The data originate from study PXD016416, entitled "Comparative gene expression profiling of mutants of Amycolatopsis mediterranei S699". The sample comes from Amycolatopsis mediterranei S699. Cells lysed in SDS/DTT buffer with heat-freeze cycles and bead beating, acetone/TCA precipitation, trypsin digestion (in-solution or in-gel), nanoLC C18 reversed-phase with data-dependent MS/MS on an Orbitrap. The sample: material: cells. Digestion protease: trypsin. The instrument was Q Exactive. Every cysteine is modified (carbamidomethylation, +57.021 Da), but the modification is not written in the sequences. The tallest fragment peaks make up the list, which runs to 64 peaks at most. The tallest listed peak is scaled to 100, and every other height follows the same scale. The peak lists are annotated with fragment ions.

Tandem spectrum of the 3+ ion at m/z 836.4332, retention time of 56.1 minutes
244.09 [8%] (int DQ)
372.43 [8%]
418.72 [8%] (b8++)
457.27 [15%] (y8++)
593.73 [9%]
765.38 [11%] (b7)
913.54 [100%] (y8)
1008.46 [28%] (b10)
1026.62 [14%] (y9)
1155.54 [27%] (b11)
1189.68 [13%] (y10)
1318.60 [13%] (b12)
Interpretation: RPDDPALADGFYYLPTILDQVK
Conf.: 90%
PTMs: none | Formula: C116H175N27O35 | Monoisotopic mass: 2506.2744 Da | Error: +1.3 ppm | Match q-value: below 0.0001 | Stretches of unproven order: R1-L7, D9-G10, P15-K22